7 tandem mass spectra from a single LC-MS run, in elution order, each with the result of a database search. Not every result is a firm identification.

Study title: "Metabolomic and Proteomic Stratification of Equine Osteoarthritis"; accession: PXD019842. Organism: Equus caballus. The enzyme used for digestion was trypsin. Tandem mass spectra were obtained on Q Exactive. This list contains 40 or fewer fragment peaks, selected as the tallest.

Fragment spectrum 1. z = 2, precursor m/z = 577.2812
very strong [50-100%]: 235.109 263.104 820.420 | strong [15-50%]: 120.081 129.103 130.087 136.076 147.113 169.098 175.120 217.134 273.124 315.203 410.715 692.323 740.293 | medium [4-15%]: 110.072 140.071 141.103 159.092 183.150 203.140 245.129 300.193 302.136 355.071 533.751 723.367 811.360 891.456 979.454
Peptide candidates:
- DFAPASEVPAK and a sodium ion in place of a proton (+21.982 Da), position not fixed by the fragments 0.90
Peak labels: 235.11 = a2, 820.42 = y8, 263.10 = b2, 147.11 = y1, 130.09 = y1-NH3, 120.08 = Imm-F, 129.10 = y1-H2O, 169.10 = internal AP, 315.20 = y3, 410.72 = y8++, 740.29 = b7, 141.10 = internal AP-CO, 891.46 = y9, 723.37 = y7

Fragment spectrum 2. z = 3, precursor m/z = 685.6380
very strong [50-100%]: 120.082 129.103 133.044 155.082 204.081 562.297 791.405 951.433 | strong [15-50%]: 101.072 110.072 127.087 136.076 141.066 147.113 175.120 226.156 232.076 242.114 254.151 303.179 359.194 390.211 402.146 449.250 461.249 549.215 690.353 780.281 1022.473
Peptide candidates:
- C[Carbamidomethyl]APGSC[Carbamidomethyl]FPGVAC[Carbamidomethyl]TQTASGAR 0.99
Peak labels: 120.08 = Imm-F, 204.08 = a2, 562.30 = y6, 791.41 = y8, 951.43 = y9, 155.08 = internal PG, 133.04 = a1, 1022.47 = y10, 690.35 = y7, 175.12 = y1, 461.25 = y5, 232.08 = b2, 390.21 = y4, 780.28 = b7, 127.09 = internal PG-CO, 549.22 = internal PGSC[Carbamidomethyl]F, 254.15 = internal PGV, 242.11 = internal PGS, 402.15 = internal PGSC[Carbamidomethyl], 303.18 = y3, 101.07 = Imm-Q

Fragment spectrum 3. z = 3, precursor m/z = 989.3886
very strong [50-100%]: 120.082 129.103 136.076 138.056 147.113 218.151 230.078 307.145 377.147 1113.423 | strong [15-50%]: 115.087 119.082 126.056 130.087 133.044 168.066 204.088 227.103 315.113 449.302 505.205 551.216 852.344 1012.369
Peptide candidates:
- [Carbamidomethyl]-DGFQC[Carbamidomethyl]GPC[Carbamidomethyl]PEGYTGNGVTC[Carbamidomethyl]SDVDEC[Carbamidomethyl]K 0.40
Peak labels: 230.08 = b2, 1113.42 = y9, 136.08 = Imm-Y, 120.08 = Imm-F, 307.15 = y2, 147.11 = y1, 377.15 = b3, 129.10 = y1-H2O, 551.22 = y4, 227.10 = internal PE, 1012.37 = y8, 852.34 = y7, 315.11 = internal C[Carbamidomethyl]GP, 133.04 = Imm-C(cam), 130.09 = y1-NH3, 505.21 = b4

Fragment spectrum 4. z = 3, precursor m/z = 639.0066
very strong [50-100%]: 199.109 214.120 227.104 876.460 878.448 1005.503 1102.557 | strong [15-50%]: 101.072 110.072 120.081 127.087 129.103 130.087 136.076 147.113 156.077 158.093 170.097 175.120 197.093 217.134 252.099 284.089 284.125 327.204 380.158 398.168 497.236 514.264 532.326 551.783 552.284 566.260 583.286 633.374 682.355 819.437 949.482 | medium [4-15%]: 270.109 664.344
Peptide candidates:
- [Carbamidomethyl]-QTQVSVLPEGGETPLFR 0.35
Peak labels: 876.46 = y8, 199.11 = internal TP, 1102.56 = y10, 227.10 = internal PE, 1005.50 = y9, 175.12 = y1, 398.17 = b3-NH3, 120.08 = Imm-F, 532.33 = y4, 497.24 = b4-NH3, 633.37 = y5, 552.28 = y10++ M+1, 682.36 = b6-H2O, 819.44 = y7, 583.29 = b5-H2O, 514.26 = b4, 551.78 = y10++, 158.09 = a1, 101.07 = Imm-Q, 284.13 = internal PEG, 270.11 = b2-NH3

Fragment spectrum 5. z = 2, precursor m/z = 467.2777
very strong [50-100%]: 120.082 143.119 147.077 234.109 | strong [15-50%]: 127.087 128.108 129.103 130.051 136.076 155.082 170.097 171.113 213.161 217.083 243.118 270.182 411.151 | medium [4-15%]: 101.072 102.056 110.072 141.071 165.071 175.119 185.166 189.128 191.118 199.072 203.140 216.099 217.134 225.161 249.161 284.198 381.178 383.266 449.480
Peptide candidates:
- GLVLVAFSQ 0.99
Peak labels: 120.08 = Imm-F, 143.12 = a2, 147.08 = y1, 234.11 = y2, 270.18 = b3, 130.05 = y1-NH3, 171.11 = b2, 213.16 = internal LV, 217.08 = y2-NH3, 185.17 = internal LV-CO, 284.20 = internal LVA, 216.10 = y2-H2O, 383.27 = b4, 101.07 = Imm-Q, 381.18 = y3

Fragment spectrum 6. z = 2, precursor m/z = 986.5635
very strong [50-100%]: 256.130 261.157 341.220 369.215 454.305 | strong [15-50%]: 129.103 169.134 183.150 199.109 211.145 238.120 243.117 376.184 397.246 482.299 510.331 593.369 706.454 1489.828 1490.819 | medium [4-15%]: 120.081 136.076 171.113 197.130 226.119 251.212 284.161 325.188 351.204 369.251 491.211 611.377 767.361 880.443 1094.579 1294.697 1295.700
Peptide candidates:
- LPTGLPVSLLTLYLDN[Deamidated]NK 0.95
Peak labels: 369.22 = b4, 454.31 = a5, 341.22 = a4, 261.16 = y2, 256.13 = internal PTG, 1490.82 = y13, 211.15 = b2, 199.11 = internal PT, 183.15 = a2, 510.33 = internal PVSLL, 482.30 = b5, 238.12 = internal PTG-H2O, 169.13 = internal PV-CO, 397.25 = internal LPVS, 129.10 = y1-H2O, 376.18 = y3, 491.21 = y4, 767.36 = y6, 284.16 = internal PVS, 171.11 = internal GL, 136.08 = Imm-Y, 351.20 = b4-H2O, 1295.70 = y11 M+1, 611.38 = internal PVSLLT, 1294.70 = y11, 880.44 = y7, 1094.58 = y9, 197.13 = internal PV

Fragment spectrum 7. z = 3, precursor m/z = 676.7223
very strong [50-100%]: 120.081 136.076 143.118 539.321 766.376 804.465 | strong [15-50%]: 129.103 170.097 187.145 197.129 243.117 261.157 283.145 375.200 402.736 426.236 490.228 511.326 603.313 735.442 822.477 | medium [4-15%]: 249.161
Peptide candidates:
- [Carbamidomethyl]-LPTGLPVSLLTLYLDNNK 0.75
Peak labels: 539.32 = b5, 136.08 = Imm-Y, 766.38 = y6, 143.12 = a1, 804.47 = b8-H2O, 490.23 = y4, 603.31 = y5, 511.33 = a5, 129.10 = y1-H2O, 426.24 = b4, 197.13 = internal PV, 261.16 = y2, 375.20 = y3, 735.44 = b7, 822.48 = b8